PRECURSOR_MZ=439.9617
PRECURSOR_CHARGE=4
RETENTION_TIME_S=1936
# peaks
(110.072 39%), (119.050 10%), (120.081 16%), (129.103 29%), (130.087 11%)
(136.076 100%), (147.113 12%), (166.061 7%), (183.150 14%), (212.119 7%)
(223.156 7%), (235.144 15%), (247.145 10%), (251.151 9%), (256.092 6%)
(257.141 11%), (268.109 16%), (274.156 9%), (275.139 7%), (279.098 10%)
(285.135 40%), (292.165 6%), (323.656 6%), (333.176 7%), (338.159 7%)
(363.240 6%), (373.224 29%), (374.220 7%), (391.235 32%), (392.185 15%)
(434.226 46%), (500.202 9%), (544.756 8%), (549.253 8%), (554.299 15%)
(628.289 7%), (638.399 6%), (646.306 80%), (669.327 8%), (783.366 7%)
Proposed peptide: KYVYDSAFHPDTGEK
Chance of being right: 0.99
Modifications: none
Elemental formula: C80H113N19O26
Theoretical neutral mass: 1755.8104 Da
Precursor error: +4.1 ppm
Bonds covered: 10 of 14
Source protein: Sideroflexin-3 (SFXN3, Q9BWM7)
Location: 71-85
Precursor neutral mass: 1755.818 Da
Residues whose order the peaks leave open: K1-Y2, S6-F8, G13-E14
Annotation:
147.113  y1
333.176  y3
434.226  y4
549.253  y5
646.306  y6
323.656  y6 2+
783.366  y7
392.185  y7 2+
544.756  y10 2+
292.165  b2
391.235  b3
554.299  b4
669.327  b5
129.103  y1-H2O
130.087  y1-NH3
628.289  y6-H2O
274.156  b2-H2O
275.139  b2-NH3
373.224  b3-H2O
363.240  a3
257.141  internal FH-CO
279.098  internal YD
285.135  internal FH
500.202  internal PDTGE
110.072  immonium H
120.081  immonium F
136.076  immonium Y

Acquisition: Organism(s): Homo sapiens. Ion dissociation was performed by HCD.